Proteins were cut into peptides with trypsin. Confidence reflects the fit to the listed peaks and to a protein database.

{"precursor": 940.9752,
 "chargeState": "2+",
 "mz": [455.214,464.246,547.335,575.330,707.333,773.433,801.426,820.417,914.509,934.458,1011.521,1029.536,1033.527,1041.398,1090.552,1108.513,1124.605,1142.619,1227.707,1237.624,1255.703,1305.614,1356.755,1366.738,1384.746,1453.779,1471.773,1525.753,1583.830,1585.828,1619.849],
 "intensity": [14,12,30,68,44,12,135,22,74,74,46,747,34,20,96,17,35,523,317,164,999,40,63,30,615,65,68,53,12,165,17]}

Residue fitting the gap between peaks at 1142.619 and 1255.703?
The match is leucine or isoleucine (L/I): gap 113.084, residue mass 113.084.

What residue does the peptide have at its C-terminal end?
Y = tyrosine.

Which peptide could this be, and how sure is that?
RGTLFPELDLIESNNY - 99%

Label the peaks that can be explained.
575.330 [b5] | 801.426 [b7 +PE] | 914.509 [b8 +L] | 1029.536 [b9 +D] | 1142.619 [b10 +L] | 1255.703 [b11 +I] | 1384.746 [b12 +E] | 1471.773 [b13 +S] | 1585.828 [b14 +N] | 1011.521 [b9-H2O] | 1124.605 [b10-H2O] | 1366.738 [b12-H2O] | 1453.779 [b13-H2O] | 547.335 [a5] | 773.433 [a7] | 1227.707 [a11] | 1356.755 [a12] | 455.214 [internal-PELD]

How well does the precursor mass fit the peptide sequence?
The theoretical value, m/z 940.9731, yields a relative error of +2.3 ppm.

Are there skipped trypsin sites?
n = 1; after R1.